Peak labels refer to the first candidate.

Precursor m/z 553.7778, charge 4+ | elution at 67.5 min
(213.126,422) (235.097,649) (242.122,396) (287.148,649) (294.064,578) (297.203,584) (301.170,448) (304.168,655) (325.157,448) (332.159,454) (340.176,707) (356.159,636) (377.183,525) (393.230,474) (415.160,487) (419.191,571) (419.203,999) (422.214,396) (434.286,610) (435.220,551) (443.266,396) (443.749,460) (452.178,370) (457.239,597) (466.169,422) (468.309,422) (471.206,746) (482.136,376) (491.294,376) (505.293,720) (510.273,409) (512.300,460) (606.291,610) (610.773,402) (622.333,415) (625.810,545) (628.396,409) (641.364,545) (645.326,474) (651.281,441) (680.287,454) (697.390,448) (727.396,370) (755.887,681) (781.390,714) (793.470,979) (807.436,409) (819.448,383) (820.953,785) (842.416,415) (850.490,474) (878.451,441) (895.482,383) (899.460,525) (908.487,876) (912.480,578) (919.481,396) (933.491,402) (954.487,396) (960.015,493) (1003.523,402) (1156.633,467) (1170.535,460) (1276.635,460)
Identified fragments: {"645.326": "y6", "419.203": "b3 +DFR", "807.436": "b6 +IKF", "919.481": "b7-NH3", "1276.635": "b10-CH4SO"}
Call: DFRIKFEM(ox)EQNLRQGVDA (uncertain, 60%) or anything else (uncertain, 40%)

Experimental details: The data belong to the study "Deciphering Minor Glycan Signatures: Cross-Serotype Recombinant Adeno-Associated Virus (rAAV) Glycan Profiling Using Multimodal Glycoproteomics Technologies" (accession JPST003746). Sample conditions: organism: adeno-associated virus (recombinant vector); material: purified recombinant AAV vector preparation. Proteolysis was carried out with Asp-N. Instrument: timsTOF fleX MALDI-2.